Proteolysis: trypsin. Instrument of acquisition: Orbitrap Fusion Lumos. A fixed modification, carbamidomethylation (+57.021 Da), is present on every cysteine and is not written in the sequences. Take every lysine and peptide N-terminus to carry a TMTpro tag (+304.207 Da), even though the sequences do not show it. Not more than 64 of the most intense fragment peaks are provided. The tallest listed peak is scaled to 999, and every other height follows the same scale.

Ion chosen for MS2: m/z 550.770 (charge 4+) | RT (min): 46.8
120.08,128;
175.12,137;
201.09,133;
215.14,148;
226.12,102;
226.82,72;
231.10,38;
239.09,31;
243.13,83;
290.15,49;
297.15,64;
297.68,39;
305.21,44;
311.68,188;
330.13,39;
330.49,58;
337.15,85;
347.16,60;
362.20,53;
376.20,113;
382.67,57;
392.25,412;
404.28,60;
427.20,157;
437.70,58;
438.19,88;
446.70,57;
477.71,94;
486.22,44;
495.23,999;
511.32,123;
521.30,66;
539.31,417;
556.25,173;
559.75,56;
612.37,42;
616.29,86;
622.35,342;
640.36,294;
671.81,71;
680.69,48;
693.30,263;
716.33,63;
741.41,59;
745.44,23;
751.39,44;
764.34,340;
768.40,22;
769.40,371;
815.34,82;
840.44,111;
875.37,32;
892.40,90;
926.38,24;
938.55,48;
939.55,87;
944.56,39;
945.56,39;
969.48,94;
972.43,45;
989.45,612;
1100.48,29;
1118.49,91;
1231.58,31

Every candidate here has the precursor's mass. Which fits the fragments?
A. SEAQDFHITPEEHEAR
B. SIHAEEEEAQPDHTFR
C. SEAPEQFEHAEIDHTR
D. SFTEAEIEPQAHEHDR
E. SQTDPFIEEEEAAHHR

D = SFTEAEIEPQAHEHDR.

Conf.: firm, 99%
Fragment matches: 175.12 -> y1, 290.15 -> y2, 427.20 -> y3, 556.25 -> y4, 693.30 -> y5, 347.16 -> y5^2, 764.34 -> y6, 382.67 -> y6^2, 892.40 -> y7, 446.70 -> y7^2, 989.45 -> y8, 495.23 -> y8^2, 330.49 -> y8^3, 1118.49 -> y9, 559.75 -> y9^2, 1231.58 -> y10, 616.29 -> y10^2, 716.33 -> y12^2, 392.25 -> b1, 539.31 -> b2, 640.36 -> b3, 769.40 -> b4, 840.44 -> b5, 969.48 -> b6, 875.37 -> y7-17, 437.70 -> y7-18^2, 438.19 -> y7-17^2, 972.43 -> y8-17, 486.22 -> y8-18^2, 1100.48 -> y9-18, 671.81 -> y11-18^2, 521.30 -> b2-18, 622.35 -> b3-18, 751.39 -> b4-18, 511.32 -> a2, 612.37 -> a3, 741.41 -> a4, 201.09 -> internal EA, 215.14 -> internal EI-28, 226.12 -> internal PQ, 231.10 -> internal TE, 243.13 -> internal EI, 297.15 -> internal PQA, 330.13 -> internal EAE, 120.08 -> immonium F, 305.21 -> intact tag